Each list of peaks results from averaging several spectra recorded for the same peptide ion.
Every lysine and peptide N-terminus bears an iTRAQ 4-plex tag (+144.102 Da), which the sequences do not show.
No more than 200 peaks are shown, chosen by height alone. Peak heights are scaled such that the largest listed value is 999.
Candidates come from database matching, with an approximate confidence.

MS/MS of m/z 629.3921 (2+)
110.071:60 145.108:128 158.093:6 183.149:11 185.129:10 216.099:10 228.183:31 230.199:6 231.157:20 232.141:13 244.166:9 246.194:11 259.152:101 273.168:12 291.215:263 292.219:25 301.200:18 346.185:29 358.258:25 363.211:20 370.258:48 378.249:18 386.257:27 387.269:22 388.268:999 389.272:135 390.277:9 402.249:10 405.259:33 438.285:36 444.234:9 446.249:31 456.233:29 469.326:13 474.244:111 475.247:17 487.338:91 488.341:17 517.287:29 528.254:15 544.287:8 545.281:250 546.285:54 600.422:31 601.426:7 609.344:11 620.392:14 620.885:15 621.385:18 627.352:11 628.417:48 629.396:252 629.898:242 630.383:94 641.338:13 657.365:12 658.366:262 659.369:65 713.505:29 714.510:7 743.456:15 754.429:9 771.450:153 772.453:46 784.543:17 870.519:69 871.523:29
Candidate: NSQALLVPK (confidence 99%)
Elemental formula: C51[13C]6H100N14[15N]2O15; Monoisotopic mass: 1256.7696 Da; Backbone bonds with an ion: 8 of 8; Order not shown by the fragments: none
Ion assignments: 291.215 is y1 | 388.268 is y2 | 487.338 is y3 | 600.422 is y4 | 713.505 is y5 | 784.543 is y6 | 259.152 is b1 | 346.185 is b2 | 474.244 is b3 | 545.281 is b4 | 658.366 is b5 | 771.450 is b6 | 870.519 is b7 | 370.258 is y2-H2O | 469.326 is y3-H2O | 456.233 is b3-H2O | 528.254 is b4-NH3 | 641.338 is b5-NH3 | 754.429 is b6-NH3 | 231.157 is a1 | 446.249 is a3 | 517.287 is a4 | 743.456 is a6 | 620.392 is p-H2O(2+) | 620.885 is p-NH3(2+) | 629.396 is p(2+) | 185.129 is internal-AL | 216.099 is internal-SQ | 145.108 is tag ion | 292.219 is y1 iso1 | 389.272 is y2 iso1 | 390.277 is y2 iso2 | 475.247 is b3 iso1 | 488.341 is y3 iso1 | 546.285 is b4 iso1 | 601.426 is y4 iso1 | 621.385 is p-NH3(2+) iso1 | 629.898 is p(2+) iso1 | 659.369 is b5 iso1 | 714.510 is y5 iso1 | 772.453 is b6 iso1 | 871.523 is b7 iso1

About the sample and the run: Sample source (organism): Plasmodium falciparum. The spectra were recorded with HCD fragmentation.